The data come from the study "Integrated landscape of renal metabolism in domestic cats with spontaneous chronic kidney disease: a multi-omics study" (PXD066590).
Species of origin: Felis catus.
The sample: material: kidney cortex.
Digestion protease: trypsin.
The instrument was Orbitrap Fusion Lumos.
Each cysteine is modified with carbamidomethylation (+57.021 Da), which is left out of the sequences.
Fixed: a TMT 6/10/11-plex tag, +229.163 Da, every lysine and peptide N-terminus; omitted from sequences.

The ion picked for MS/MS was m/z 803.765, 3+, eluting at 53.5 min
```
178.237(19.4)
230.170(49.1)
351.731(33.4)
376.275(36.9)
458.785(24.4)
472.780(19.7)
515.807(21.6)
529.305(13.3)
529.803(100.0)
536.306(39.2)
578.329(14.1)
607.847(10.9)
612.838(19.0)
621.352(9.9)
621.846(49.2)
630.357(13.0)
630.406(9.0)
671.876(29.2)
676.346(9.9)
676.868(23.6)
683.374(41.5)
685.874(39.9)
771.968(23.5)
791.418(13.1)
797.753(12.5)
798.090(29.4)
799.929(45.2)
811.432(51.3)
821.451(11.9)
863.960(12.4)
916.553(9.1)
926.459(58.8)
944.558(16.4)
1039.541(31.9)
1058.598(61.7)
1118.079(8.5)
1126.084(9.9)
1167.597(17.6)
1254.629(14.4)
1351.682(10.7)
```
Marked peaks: 230.17 (tag ion), 351.73 (b2++), 376.28 (y1), 472.78 (b5++), 529.80 (b6++), 536.31 (y2), 578.33 (b7++), 612.84 (b8-H2O++), 621.85 (b8++), 676.35 (y9++), 676.87 (b9-H2O++), 683.37 (y3), 685.87 (b9++), 791.42 (b11-NH3++), 797.75 (precursor-H2O+++), 798.09 (precursor-NH3+++), 799.93 (b11++), 811.43 (y4), 863.96 (b12++), 926.46 (y5), 944.56 (b5), 1039.54 (y6), 1058.60 (b6), 1167.60 (y7), 1254.63 (y8), 1351.68 (y9)
Leading candidate: KDGGQNPSQLDQFCK - firm
Modified residues: only the fixed ones
Molecular formula: C95[13C]12H172N25[15N]3O32S
Matched intensity: 80%
Cleavages seen: 11 of 14
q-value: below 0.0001
Source protein: Ras-related protein Rab (A0ABI7WV51)
Stretches of unproven order: K1-D2, G3-Q5